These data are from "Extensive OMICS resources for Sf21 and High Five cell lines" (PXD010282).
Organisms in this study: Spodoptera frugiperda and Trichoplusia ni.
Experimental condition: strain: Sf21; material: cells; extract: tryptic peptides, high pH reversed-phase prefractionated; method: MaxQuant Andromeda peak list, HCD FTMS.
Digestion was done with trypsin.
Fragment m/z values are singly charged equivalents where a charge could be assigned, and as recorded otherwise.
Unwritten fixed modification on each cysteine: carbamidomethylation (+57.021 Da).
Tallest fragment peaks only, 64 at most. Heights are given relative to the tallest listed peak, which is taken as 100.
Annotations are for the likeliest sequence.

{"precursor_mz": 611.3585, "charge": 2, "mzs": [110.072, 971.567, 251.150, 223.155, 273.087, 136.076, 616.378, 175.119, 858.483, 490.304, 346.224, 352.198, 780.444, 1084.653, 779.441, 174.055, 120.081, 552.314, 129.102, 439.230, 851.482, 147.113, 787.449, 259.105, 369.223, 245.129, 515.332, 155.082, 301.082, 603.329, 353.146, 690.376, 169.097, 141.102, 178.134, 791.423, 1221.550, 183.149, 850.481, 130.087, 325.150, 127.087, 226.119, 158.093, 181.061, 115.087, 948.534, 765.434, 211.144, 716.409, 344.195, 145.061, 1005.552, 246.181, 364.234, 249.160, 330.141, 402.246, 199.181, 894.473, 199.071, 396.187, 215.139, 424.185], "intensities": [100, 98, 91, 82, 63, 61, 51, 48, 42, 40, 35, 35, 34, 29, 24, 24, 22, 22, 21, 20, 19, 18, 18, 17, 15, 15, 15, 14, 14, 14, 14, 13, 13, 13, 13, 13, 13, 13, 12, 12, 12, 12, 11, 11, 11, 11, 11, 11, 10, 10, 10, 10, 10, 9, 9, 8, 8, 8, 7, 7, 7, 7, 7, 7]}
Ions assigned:
- 110.072: immonium H
- 136.076: immonium Y
- 141.102: internal AP-CO
- 158.093: y1-NH3+
- 169.097: internal AP
- 175.119: y1+
- 223.155: a2+
- 251.150: b2+
- 346.224: b3-H2O+
- 352.198: y3-NH3+
- 364.234: b3+
- 369.223: y3+
- 603.329: y5+
- 716.409: y6+
- 787.449: y7+
- 858.483: y8+
- 971.567: y9+
- 1084.653: y10+
Suggested sequence: HLLAALYAPPR, confident, 99%
Elemental formula: C58H92N16O13
Share of listed intensity explained: 50%
Bond coverage: 8 of 10
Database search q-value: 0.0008
Order not shown by the fragments: Y7-A8